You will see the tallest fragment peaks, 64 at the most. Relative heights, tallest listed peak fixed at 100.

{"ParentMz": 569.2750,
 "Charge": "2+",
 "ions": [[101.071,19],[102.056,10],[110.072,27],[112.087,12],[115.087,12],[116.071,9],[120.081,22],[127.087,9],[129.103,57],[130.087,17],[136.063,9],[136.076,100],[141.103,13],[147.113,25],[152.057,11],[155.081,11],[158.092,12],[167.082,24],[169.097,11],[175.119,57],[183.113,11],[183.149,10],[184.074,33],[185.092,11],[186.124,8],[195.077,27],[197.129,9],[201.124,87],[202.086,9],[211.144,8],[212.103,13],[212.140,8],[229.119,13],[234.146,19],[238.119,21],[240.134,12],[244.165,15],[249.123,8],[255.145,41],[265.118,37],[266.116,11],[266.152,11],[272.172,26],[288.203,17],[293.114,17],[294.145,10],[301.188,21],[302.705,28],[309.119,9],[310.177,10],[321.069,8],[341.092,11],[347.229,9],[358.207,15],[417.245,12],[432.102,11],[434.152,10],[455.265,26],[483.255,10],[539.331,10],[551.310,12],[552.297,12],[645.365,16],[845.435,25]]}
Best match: YEAELDEIR (prob. 99%)
Modifications: none | Chemical formula: C49H76N12O19 | Calculated mass: 1136.5350 Da | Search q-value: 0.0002 | Source protein: Ketol-acid reductoisomerase, mitochondrial (ilv-2, P38674) | Location: 374-382 | Precursor neutral mass: 1136.535 Da | Stretches of unproven order: Y1-E2, A3-D6
Fragment assignments: 102.056 (imm. E), 112.087 (imm. R-NH3), 136.076 (imm. Y), 158.092 (y1-NH3), 175.119 (y1), 265.118 (a2), 288.203 (y2), 293.114 (b2), 417.245 (y3), 845.435 (y7)

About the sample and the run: Sample source (organism): Neurospora crassa. Sample details: strain: FGSC 2489; genotype: wild type; medium: Vogel's salts, pre-grown on 2% sucrose; treatment: glucomannodextrins; dose: 2 mM; time: 2 minute; extract: IMAC phosphopeptide enrichment. The digesting enzyme was trypsin. Spectra from Q Exactive.